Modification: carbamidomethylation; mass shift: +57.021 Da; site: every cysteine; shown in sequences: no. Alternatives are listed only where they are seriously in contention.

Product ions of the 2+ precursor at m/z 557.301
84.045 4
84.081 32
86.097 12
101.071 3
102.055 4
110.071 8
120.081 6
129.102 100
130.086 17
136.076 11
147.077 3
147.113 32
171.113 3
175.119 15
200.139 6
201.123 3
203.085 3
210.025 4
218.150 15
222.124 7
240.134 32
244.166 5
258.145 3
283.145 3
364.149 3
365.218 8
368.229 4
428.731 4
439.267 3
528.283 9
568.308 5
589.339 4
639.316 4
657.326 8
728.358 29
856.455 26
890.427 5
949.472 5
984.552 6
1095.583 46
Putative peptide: EKKAEYFAK
Estimated probability: 0.99
Modifications: none
Molecular formula: C52H80N12O15
Theoretical neutral mass: 1112.5866 Da
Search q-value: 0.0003
Stretches of unproven order: none
Marked peaks:
84.045 4 E-H2O immonium
84.081 32 K-NH3 immonium
86.097 12 ?
101.071 3 ?
102.055 4 a1
110.071 8 ?
120.081 6 F immonium
129.102 100 y1-H2O
130.086 17 y1-NH3
136.076 11 Y immonium
147.077 3 ?
147.113 32 y1
171.113 3 ?
175.119 15 ?
200.139 6 y2-H2O
201.123 3 y2-NH3
203.085 3 ?
210.025 4 ?
218.150 15 y2
222.124 7 ?
240.134 32 b2-H2O
244.166 5 ?
258.145 3 b2
283.145 3 ?
364.149 3 int. AEY
365.218 8 y3
368.229 4 b3-H2O
428.731 4 y7^2+
439.267 3 b4-H2O
528.283 9 y4
568.308 5 b5-H2O
589.339 4 ?
639.316 4 y5-H2O
657.326 8 y5
728.358 29 y6
856.455 26 y7
890.427 5 ?
949.472 5 b8-H2O
984.552 6 y8
1095.583 46 ?

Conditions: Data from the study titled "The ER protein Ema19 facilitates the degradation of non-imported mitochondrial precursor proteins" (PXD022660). The study's record names Chlamydomonas reinhardtii and Saccharomyces cerevisiae. Sample conditions: material: cell lysate; medium: full medium with 2% glucose; extract: GFP-Trap co-immunoprecipitation, on-bead tryptic digest. Proteolysis: trypsin. Measured on Q Exactive HF. Fragment m/z values are singly charged equivalents where a charge could be assigned, and as recorded otherwise.